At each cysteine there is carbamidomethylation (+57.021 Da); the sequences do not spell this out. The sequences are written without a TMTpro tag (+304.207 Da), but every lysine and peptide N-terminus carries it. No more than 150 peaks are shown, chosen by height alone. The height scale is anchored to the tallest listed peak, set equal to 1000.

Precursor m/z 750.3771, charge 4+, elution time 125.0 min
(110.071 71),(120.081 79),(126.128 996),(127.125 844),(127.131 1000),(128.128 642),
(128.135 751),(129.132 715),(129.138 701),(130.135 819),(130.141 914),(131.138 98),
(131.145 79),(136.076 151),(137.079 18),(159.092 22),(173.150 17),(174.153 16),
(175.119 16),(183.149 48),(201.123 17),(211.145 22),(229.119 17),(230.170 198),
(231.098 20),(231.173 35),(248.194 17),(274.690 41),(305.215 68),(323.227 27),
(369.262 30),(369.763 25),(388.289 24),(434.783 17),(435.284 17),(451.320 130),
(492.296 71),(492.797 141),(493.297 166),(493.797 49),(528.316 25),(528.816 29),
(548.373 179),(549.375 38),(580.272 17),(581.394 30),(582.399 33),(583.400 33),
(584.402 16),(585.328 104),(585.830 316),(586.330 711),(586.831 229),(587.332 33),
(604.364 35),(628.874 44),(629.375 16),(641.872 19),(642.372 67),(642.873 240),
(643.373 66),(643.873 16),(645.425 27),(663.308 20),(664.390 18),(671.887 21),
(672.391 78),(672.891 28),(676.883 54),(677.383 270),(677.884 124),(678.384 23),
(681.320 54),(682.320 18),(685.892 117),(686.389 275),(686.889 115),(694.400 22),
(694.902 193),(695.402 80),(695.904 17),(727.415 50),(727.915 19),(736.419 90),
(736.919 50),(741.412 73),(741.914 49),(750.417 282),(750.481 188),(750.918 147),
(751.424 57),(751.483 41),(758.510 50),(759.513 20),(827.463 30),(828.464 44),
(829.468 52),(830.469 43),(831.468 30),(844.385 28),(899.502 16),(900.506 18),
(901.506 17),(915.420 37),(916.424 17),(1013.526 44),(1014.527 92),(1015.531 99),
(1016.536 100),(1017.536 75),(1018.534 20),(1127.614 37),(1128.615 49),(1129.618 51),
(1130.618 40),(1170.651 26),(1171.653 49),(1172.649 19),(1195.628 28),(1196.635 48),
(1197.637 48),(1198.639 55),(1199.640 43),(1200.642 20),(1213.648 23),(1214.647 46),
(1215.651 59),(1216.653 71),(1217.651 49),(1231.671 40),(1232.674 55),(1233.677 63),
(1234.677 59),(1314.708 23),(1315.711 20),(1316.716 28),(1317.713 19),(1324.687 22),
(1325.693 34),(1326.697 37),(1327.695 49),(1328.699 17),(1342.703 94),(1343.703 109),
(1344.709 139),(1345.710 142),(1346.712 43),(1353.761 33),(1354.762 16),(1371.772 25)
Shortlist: {"CDTYATEFDLEAEEYVPLPK": "fairly confident"}
Mods: only the fixed ones | Elemental formula: C123[13C]14H206N24[15N]4O44S | Error: -0.7 ppm | Share of listed intensity explained: 51% | Protein's organism: Homo sapiens | Neutral mass: 2997.479 Da | Residues whose order the peaks leave open: C1-D2, T6-V16, P17-L18
What each peak is:
451.320: y(1)
548.373: y(2)
274.690: y(2)(2+)
758.510: y(4)
580.272: b(2)
681.320: b(3)
844.385: b(4)
915.420: b(5)
663.308: b(3)-H2O
120.081: imm. F
136.076: imm. Y
305.215: cleaved tag
126.128: reporter
127.125: reporter
127.131: reporter
128.128: reporter
128.135: reporter
129.132: reporter
129.138: reporter
130.135: reporter
130.141: reporter
131.138: reporter
131.145: reporter
137.079: imm. Y+i
549.375: y(2)+i
682.320: b(3)+i
759.513: y(4)+i
916.424: b(5)+i

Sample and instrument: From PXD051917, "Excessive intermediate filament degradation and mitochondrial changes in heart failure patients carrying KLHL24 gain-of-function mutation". The biological material was derived from Homo sapiens. Cardiomyocytes were lysed in SDS, reduced, alkylated, digested with trypsin, labelled with TMTpro, pooled and split into 20 high-pH fractions. FFPE heart tissue was digested label-free. Both were run on nanoLC C18 with Orbitrap Exploris 480 DDA. Digest: trypsin. Measured on Orbitrap Exploris 480 (HCD).